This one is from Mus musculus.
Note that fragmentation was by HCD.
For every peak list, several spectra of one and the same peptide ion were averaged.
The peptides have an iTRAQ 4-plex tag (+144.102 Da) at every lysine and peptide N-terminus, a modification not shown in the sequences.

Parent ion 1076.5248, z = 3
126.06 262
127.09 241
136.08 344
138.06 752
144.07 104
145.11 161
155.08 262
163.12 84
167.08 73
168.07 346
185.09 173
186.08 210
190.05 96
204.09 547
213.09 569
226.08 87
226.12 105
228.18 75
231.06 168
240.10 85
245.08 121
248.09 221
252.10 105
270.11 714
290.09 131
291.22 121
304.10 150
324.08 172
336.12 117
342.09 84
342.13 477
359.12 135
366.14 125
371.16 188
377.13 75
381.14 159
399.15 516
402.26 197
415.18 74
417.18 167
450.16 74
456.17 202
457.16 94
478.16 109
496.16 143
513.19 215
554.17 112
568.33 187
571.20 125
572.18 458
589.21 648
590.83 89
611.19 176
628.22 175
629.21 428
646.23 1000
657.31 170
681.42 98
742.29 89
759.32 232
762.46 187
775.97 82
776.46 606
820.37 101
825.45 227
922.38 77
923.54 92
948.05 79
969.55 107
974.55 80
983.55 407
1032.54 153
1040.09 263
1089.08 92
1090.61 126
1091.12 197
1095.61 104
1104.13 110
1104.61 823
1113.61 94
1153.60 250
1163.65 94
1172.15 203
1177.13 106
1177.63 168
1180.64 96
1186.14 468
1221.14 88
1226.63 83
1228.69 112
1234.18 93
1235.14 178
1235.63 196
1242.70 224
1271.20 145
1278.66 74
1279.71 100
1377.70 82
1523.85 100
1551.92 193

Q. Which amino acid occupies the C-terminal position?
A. Aspartate (D)

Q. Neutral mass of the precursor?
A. Subtract 1.00728 from the m/z and multiply the result by 3: 3226.553 Da.

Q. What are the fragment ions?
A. 248.09 [y2 +ND], 377.13 [y3 +E], 589.21 [y5 +PD], 646.23 [y6 +G], 759.32 [y7 +L], 922.38 [y8 +Y], 402.26 [b2 +RT], 1377.70 [b10], 825.45 [b11^2 +K], 1032.54 [b15^2], 1089.08 [b16^2 +L], 1153.60 [b17^2 +E], 1235.14 [b18^2 +Y], 231.06 [y2-NH3], 359.12 [y3-H2O], 571.20 [y5-H2O], 572.18 [y5-NH3], 628.22 [y6-H2O], 629.21 [y6-NH3], 742.29 [y7-NH3], 568.33 [b4-H3PO4], 681.42 [b5-H3PO4], 923.54 [b7-H3PO4], 1180.64 [b9-H3PO4], 590.83 [b9-H3PO4^2], 1279.71 [b10-H3PO4], 1551.92 [b11-H3PO4], 776.46 [b11-H3PO4^2], 983.55 [b15-H3PO4^2], 1040.09 [b16-H3PO4^2], 1104.61 [b17-H3PO4^2], 1186.14 [b18-H3PO4^2], 1226.63 [b18-NH3^2], 1242.70 [b19-H3PO4^2], 1271.20 [b20-H3PO4^2], 127.09 [internal-GP-CO], 155.08 [internal-GP], 167.08 [internal-PS-H2O], 185.09 [internal-PS], 213.09 [internal-PD], 245.08 [internal-DE], 270.11 [internal-GPD], 342.13 [internal-PDE], 399.15 [internal-GPDE], 415.18 [internal-PSTE], 456.17 [internal-PDEN], 657.31 [internal-PSTELE], 136.08 [immonium Y], 145.11 [whole tag], 1235.63 [b18^2+i]

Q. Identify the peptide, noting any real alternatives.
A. RTPS(+79.97)LLEQEVKPSTELEYLGPDEND [0.95]